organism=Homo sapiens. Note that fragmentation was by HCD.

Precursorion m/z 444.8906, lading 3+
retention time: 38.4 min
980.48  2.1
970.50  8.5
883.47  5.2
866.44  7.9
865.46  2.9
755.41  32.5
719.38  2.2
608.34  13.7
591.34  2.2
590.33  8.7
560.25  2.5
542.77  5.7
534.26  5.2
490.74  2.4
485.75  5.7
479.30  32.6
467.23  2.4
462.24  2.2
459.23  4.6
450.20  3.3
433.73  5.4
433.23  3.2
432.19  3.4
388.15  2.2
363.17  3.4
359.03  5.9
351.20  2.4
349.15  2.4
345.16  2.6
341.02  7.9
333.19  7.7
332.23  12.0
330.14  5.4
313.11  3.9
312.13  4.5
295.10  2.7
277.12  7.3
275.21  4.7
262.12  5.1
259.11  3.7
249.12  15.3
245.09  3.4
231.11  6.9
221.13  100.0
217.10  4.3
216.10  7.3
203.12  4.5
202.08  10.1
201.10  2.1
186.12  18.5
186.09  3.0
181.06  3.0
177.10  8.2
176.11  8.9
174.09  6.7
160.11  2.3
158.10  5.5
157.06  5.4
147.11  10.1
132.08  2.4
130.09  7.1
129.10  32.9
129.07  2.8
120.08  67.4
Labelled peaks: 120.08 -> Imm-F; 129.10 -> y1-H2O; 130.09 -> y1-NH3; 147.11 -> y1; 174.09 -> int(NS-CO); 186.12 -> int(GK); 202.08 -> int(NS); 216.10 -> int(SQ); 221.13 -> a2; 231.11 -> b2-H2O; 249.12 -> b2; 259.11 -> int(FE-H2O); 262.12 -> int(FN); 275.21 -> y2; 277.12 -> int(FE); 312.13 -> int(NSQ-H2O); 330.14 -> int(NSQ); 332.23 -> y3; 333.19 -> int(FGK); 345.16 -> b3-H2O; 349.15 -> int(FNS); 363.17 -> b3; 432.19 -> b4-H2O; 433.23 -> y7-H2O++; 433.73 -> y7-NH3++; 450.20 -> b4; 462.24 -> int(EFGK); 479.30 -> y4; 485.75 -> y8++; 534.26 -> y9-NH3++; 542.77 -> y9++; 560.25 -> b5-H2O; 590.33 -> y5-H2O; 608.34 -> y5; 755.41 -> y6; 865.46 -> y7-H2O; 866.44 -> y7-NH3; 883.47 -> y7; 970.50 -> y8
Proposed sequence: TFNSQFEFGKK (confidence 0.99)
Modified residues: none; Calculated mass: 1331.6510 Da; Intensity explained: 83%; Bonds covered: 9 of 10; Taxon: Homo sapiens; Precursor neutral mass: 1331.650 Da